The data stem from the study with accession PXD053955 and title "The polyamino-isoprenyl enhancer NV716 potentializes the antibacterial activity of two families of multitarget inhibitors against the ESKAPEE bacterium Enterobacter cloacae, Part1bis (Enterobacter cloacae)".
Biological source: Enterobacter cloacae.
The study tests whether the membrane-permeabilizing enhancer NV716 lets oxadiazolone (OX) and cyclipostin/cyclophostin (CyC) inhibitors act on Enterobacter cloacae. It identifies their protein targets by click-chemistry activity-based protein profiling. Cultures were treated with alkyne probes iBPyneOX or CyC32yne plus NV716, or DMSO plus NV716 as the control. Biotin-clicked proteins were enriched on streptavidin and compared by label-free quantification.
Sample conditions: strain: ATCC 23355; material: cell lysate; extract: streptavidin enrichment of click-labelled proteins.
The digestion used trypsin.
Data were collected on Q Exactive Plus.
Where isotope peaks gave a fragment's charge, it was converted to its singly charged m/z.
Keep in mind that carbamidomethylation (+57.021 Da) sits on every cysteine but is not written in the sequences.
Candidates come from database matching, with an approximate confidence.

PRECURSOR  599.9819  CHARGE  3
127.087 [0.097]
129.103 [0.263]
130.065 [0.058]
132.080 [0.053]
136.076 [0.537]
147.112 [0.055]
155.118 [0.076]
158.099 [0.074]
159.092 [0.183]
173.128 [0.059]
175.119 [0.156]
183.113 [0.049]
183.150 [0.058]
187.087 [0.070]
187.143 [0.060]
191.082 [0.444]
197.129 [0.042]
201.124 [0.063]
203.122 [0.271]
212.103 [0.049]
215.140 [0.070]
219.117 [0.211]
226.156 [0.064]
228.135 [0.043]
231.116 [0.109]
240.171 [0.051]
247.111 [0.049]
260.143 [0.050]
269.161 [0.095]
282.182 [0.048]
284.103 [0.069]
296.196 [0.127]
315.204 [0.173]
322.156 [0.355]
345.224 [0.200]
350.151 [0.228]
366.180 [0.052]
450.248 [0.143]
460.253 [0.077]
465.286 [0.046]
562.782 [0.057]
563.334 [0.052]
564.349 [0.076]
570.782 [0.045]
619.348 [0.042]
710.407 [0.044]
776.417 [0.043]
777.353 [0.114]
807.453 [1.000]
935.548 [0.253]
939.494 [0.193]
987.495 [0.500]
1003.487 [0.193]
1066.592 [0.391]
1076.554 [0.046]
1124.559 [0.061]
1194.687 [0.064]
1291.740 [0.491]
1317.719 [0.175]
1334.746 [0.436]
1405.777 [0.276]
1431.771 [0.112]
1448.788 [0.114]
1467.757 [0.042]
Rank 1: YWNPK(+43.01)MKPFIFGAR
Conf.: 85%
Explained intensity: 46%
Bonds covered: 10 of 13
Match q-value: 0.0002
Protein match: Small ribosomal subunit protein uS2 (rpsB, A0A176X538)
Residues: 22-35
Protein's organism: Enterobacter cloacae
Neutral mass: 1796.924 Da
Explained peaks:
- imm(Y), 136.076
- imm(W), 159.092
- y1, 175.119
- internal-NP, 212.103
- internal-KP, 226.156
- internal-MK, 260.143
- internal-PK(+43.01), 269.161
- a2, 322.156
- b2, 350.151
- y4, 450.248
- y5, 563.334
- y10^2, 619.348
- y6, 710.407
- y7, 807.453
- y8, 935.548
- y9, 1066.592
- y11-17, 1317.719
- y11, 1334.746
- y12-17, 1431.771
- y12, 1448.788